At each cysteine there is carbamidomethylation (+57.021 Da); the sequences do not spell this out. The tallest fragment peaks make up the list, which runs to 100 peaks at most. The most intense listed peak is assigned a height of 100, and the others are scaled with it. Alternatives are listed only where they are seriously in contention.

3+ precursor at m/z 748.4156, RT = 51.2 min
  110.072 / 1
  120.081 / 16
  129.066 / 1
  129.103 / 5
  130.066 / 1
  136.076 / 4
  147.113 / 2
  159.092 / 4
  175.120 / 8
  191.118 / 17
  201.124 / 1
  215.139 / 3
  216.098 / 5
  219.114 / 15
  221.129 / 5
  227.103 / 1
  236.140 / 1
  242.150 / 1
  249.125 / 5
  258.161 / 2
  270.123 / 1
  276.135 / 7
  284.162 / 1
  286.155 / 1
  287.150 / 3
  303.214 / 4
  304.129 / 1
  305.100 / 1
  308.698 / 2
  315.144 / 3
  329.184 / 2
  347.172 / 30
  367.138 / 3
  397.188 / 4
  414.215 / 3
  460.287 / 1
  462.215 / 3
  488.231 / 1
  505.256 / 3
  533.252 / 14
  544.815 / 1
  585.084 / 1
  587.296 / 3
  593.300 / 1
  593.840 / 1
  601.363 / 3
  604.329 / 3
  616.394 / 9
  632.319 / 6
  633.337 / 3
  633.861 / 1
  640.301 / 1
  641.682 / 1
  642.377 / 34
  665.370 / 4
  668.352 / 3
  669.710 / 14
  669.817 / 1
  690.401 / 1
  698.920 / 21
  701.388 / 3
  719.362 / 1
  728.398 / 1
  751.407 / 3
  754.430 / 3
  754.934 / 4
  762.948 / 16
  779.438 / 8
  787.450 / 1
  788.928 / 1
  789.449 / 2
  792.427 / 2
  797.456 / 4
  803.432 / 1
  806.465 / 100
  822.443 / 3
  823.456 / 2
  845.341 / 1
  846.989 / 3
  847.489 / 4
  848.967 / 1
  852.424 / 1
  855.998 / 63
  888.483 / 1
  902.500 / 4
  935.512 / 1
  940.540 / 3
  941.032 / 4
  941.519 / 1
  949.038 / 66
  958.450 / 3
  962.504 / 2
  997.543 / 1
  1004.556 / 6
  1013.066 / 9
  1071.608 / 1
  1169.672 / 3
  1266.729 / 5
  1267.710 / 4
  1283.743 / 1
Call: AFQWVSQLPVSGVLDRATLR
Estimated probability: 99%
Runners-up: none found
Modifications: none; Calculated mass: 2242.2222 Da; Precursor mass error: +1.2 ppm; Bond coverage: 10 of 19; Protein match: Matrix metalloproteinase-28 (MMP28, Q9H239); Position in protein: 65-84; Species: Homo sapiens; Measured neutral mass: 2242.225 Da; Order not shown by the fragments: A1-F2, P9-D15, A17-L19
Assigned peaks: y15^2 (806.465), y17^2 (949.038), y16^2 (855.998), y12^2 (642.377), b3 (347.172), y13^2 (698.920), a2 (191.118), immonium F (120.081), y14^2 (762.948), b2 (219.114), b4 (533.252), y5 (616.394), y18^2 (1013.066), y1 (175.120), internal-FQ (276.135), y18-NH3^2 (1004.556), b5 (632.319), y12-NH3 (1266.729), internal-SQ (216.098), immonium W (159.092), y15-H2O^2 (797.456), y16-NH3^2 (847.489), y14-NH3^2 M+1 (754.934), internal-QW-CO (287.150), internal-QW (315.144), a4 (505.256), internal-QWV (414.215), a5 (604.329), y14-NH3^2 (754.430), internal-TL (215.139), internal-FQW (462.215), y16-H2O^2 (846.989), y11-NH3 (1169.672), y5^2 (308.698), internal-SQL (329.184), internal-WV-CO (258.161), y4 (460.287), internal-WV (286.155), y13-NH3^2 (690.401), y12-NH3^2 (633.861), y12 (1283.743), internal-QL (242.150), internal-PVS (284.162)

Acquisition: organism=Homo sapiens. Protease for the digest: trypsin. The spectra were recorded with HCD fragmentation.